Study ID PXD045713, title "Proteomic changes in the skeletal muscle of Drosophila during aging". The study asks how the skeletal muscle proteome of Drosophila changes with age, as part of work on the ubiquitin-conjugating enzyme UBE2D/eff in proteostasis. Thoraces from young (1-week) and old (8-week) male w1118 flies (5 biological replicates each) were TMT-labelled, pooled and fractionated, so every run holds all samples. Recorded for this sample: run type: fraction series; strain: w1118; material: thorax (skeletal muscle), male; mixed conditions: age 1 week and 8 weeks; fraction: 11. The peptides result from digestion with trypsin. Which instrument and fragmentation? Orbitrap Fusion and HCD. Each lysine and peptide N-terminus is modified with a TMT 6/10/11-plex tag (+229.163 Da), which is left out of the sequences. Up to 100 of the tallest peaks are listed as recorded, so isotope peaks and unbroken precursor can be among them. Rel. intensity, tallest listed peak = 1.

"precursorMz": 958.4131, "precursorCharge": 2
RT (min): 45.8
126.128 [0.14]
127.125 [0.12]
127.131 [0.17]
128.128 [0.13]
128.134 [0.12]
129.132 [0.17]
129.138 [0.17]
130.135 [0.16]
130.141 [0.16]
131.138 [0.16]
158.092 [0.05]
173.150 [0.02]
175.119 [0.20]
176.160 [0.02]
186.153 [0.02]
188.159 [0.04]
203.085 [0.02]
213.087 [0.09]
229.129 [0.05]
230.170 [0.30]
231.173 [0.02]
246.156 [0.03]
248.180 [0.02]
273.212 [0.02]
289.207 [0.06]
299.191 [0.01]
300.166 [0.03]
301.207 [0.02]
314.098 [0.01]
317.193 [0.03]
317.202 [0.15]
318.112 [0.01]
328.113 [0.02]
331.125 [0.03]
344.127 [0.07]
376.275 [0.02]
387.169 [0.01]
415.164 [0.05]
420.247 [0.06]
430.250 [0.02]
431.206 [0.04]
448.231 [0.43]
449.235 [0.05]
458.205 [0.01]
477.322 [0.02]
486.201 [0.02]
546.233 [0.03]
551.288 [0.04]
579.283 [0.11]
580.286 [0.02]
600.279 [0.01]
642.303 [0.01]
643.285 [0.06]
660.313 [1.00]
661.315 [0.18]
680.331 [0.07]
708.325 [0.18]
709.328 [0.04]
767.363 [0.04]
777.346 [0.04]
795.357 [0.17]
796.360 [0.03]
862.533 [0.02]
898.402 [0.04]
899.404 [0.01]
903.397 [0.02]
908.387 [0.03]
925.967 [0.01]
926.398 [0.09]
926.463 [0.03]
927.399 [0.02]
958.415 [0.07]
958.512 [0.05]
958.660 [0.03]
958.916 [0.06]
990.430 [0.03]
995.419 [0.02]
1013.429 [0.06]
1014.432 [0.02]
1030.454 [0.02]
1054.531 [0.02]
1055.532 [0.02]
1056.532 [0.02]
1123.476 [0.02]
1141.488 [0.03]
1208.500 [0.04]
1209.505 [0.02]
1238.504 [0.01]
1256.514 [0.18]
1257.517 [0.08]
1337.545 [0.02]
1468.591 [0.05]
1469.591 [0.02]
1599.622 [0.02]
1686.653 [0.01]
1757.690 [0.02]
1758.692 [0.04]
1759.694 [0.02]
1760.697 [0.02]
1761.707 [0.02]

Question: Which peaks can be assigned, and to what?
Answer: 126.128 (reporter ion), 127.125 (reporter ion), 127.131 (reporter ion), 128.128 (reporter ion), 128.134 (reporter ion), 129.132 (reporter ion), 129.138 (reporter ion), 130.135 (reporter ion), 130.141 (reporter ion), 131.138 (reporter ion), 158.092 (y1-NH3), 175.119 (y1), 203.085 (internal MA), 213.087 (internal DP), 229.129 (y2-NH3), 230.170 (whole tag), 231.173 (whole tag isotope), 246.156 (y2), 289.207 (a1), 300.166 (y3-NH3), 317.193 (y3), 317.202 (b1), 318.112 (internal DMA), 328.113 (internal DPD), 331.125 (internal SQD), 344.127 (internal PDM), 415.164 (internal PDMA), 420.247 (a2), 431.206 (y4-NH3), 448.231 (y4), 449.235 (y4 isotope), 486.201 (internal PDMAA), 546.233 (y5-NH3), 551.288 (a3), 579.283 (b3), 580.286 (b3 isotope), 642.303 (y6-H2O), 643.285 (y6-NH3), 660.313 (y6), 661.315 (y6 isotope), 680.331 (a4), 708.325 (b4), 709.328 (b4 isotope), 767.363 (a5), 777.346 (b5-H2O), 795.357 (b5), 796.360 (b5 isotope), 898.402 (a6), 899.404 (a6 isotope), 903.397 (y8), 908.387 (b6-H2O), 926.398 (b6), 927.399 (b6 isotope), 958.415 (prec^2+), 958.916 (prec^2+ isotope), 990.430 (y9), 995.419 (b7-H2O), 1013.429 (b7), 1014.432 (b7 isotope), 1123.476 (b8-H2O), 1141.488 (b8), 1208.500 (y11), 1209.505 (y11 isotope), 1238.504 (b9-H2O), 1256.514 (b9), 1257.517 (b9 isotope), 1337.545 (y12), 1468.591 (b11), 1469.591 (b11 isotope), 1599.622 (b12)

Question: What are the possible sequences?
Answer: SMMESMSQDPDMAAR
How sure: 99%
Runners-up: none

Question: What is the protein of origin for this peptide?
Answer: Ubiquilin-like protein (Ubqn, Q9VWD9), residues 337 to 351.

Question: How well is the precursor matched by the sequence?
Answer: The m/z calculates to 958.4146, so the error is -1.6 ppm.

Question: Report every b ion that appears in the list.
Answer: b1, b3, b4, b5, b6, b7, b8, b9, b11 and b12.